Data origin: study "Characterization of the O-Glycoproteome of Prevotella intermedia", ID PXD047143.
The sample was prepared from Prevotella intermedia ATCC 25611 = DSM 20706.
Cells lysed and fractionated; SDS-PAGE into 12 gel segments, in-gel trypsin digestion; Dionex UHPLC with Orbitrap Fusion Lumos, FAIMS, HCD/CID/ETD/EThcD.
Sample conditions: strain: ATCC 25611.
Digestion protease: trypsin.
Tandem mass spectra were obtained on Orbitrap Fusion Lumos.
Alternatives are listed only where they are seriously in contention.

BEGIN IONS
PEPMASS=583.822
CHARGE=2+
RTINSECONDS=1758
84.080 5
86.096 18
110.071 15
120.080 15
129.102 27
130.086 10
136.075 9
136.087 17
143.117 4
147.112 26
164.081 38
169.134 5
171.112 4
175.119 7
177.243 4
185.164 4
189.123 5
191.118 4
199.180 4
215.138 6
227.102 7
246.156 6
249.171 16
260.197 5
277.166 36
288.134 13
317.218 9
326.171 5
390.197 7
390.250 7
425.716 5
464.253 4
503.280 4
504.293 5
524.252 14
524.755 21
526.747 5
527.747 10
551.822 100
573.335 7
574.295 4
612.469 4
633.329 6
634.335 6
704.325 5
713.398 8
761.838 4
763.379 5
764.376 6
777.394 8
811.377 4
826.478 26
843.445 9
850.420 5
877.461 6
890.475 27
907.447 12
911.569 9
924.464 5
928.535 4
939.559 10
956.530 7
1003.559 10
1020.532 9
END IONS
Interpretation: (+26.02)-HLLNM(+15.99)QAGLK
Probability correct: 80%
Precursor neutral mass: 1165.629 Da
Annotation: 147.11 y1; 260.20 y2; 317.22 y3; 777.39 y7; 890.48 y8; 1003.56 y9; 164.08 b1; 277.17 b2; 390.25 b3; 504.29 b4; 326.17 b5 2+; 390.20 b6 2+; 850.42 b7; 425.72 b7 2+; 907.45 b8; 1020.53 b9; 129.10 y1-H2O; 130.09 y1-NH3; 713.40 y7-CH4SO; 826.48 y8-CH4SO; 939.56 y9-CH4SO; 843.45 b8-CH4SO; 956.53 b9-CH4SO; 136.09 a1; 249.17 a2; 551.82 parent-CH4SO 2+; 143.12 internal GL-CO; 171.11 internal GL; 84.08 imm K-NH3; 86.10 imm L/I; 110.07 imm H